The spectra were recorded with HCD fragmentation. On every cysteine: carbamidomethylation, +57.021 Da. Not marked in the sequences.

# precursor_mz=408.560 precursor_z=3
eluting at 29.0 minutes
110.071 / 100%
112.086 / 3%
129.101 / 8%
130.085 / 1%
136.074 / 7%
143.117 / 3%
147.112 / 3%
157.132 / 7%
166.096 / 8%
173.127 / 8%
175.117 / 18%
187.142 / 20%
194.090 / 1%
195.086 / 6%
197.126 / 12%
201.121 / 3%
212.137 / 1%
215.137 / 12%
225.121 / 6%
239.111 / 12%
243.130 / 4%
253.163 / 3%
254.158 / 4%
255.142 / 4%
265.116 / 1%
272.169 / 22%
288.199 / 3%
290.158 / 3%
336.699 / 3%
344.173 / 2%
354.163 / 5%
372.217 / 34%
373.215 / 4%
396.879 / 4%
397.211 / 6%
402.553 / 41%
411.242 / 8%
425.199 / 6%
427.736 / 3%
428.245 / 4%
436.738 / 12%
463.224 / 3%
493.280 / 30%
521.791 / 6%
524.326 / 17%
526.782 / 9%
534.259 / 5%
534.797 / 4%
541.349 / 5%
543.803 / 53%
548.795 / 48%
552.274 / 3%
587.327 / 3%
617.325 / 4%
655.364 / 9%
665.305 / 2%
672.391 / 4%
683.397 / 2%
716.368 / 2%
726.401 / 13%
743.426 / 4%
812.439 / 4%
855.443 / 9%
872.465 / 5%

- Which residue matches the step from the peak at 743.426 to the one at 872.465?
  The observed gap, 129.039, agrees with the residue mass of glutamate (E), 129.043.

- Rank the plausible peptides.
  HTLEAMLRPR
ID confidence: 99%

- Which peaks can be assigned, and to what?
  y1 (175.117), y2 (272.169), y4 (541.349), y5 (672.391), y5^2 (336.699), y6 (743.426), y6^2 (372.217), y7 (872.465), y7^2 (436.738), y8^2 (493.280), y9^2 (543.803), b2 (239.111), b5 (552.274), y2-18 (254.158), y2-17 (255.142), y3-17 (411.242), y4-17 (524.326), y5-17 (655.364), y6-17 (726.401), y7-17 (855.443), y7-18^2 (427.736), y9-18^2 (534.797), b4-18 (463.224), b5-18 (534.259), b6-18 (665.305), prec-18^3 (402.553), internal TL-28 (187.142), internal TL-18 (197.126), internal TL (215.137), internal LE-18 (225.121), internal LE (243.130), imm(H) (110.071), imm(R-17) (112.086)

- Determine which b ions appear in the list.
  b2 and b5.

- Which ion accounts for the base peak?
  m/z 110.071 is imm(H): the immonium ion of histidine.

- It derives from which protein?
  AP-3 complex subunit delta-1 (AP3D1, O14617), residues 501 to 510.

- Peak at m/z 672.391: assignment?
  The ion y5 gives the peak at m/z 672.391; it corresponds to the last 5 residues (MLRPR), charge 1+.